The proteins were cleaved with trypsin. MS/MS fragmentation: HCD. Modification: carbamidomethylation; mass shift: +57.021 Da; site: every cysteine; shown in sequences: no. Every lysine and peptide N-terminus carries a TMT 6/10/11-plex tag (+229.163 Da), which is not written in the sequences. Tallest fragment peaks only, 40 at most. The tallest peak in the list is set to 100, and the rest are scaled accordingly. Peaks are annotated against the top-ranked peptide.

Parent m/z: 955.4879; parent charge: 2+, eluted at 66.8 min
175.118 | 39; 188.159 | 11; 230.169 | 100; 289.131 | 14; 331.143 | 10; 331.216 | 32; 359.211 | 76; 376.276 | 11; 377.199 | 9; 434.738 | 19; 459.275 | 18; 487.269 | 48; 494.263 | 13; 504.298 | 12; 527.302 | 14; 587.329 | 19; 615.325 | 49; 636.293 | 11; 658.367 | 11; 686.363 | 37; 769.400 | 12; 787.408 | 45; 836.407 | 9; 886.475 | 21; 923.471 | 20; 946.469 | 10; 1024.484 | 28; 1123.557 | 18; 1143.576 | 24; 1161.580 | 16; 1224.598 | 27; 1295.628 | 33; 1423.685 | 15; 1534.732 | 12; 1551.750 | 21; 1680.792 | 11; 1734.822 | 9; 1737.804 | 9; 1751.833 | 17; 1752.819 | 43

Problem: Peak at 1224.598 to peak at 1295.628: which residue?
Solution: The separation is 71.030, consistent with alanine (A) at residue mass 71.037.

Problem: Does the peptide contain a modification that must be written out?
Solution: No modification to report.

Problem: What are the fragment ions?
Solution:
y1: 175.118
cleaved tag: 230.169
y2-NH3: 289.131
MQA internal: 331.143
a1: 331.216
b1: 359.211
y3: 377.199
a2: 459.275
b2: 487.269
a3: 587.329
b3: 615.325
y5: 636.293
a4: 658.367
b4: 686.363
b5-H2O: 769.400
b5: 787.408
y7: 836.407
b6: 886.475
prec-H2O++: 946.469
y9: 1024.484
y10: 1123.557
b9-H2O: 1143.576
b9: 1161.580
y11: 1224.598
y12: 1295.628
y13: 1423.685
y14-NH3: 1534.732
y14: 1551.750

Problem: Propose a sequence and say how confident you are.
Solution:
#1 EQQATVTSSIMQAMR (confidence 99%)